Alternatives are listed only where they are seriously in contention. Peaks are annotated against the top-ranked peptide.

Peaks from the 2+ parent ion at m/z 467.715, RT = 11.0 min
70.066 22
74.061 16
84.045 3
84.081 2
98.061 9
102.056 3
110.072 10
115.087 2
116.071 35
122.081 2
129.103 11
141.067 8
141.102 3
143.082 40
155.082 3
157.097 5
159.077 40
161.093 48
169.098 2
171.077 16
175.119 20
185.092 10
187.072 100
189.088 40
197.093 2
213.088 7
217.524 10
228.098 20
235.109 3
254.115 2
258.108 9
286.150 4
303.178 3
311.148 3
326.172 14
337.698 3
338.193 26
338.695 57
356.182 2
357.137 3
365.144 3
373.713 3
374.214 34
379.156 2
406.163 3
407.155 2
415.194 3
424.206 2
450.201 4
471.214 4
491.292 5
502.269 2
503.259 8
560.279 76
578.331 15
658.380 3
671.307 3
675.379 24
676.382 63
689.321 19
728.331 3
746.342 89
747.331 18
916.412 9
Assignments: 175.12: y1 +R | 303.18: y2 +Q | 374.21: y3 +A | 503.26: y4 +E | 560.28: y5 +G | 689.32: y6 +E | 746.34: y7 +G | 424.21: y8(2+) +T | 189.09: b2 +ST | 286.15: y2-NH3 | 671.31: y6-H2O | 728.33: y7-H2O | 415.19: y8-H2O(2+) | 171.08: b2-H2O | 228.10: b3-H2O | 357.14: b4-H2O | 161.09: a2 | 258.11: internal GEA | 74.06: T immonium | 84.05: E-H2O immonium | 102.06: E immonium
Match: STGEGEAQR (prob. 99%)
PTMs: none
Elemental formula: C35H59N13O17
Calculated mass: 933.4152 Da
Intensity explained: 41%
From protein: Protein FAM91A1 (FAM91A1, Q658Y4)
Position in protein: 429-437
Measured neutral mass: 933.415 Da
Residues the ladder does not order: none

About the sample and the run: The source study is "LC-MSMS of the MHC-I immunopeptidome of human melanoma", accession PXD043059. Sample source (organism): Homo sapiens. The spectra come from peptides that were not subjected to protease digestion. Run on orbitrap.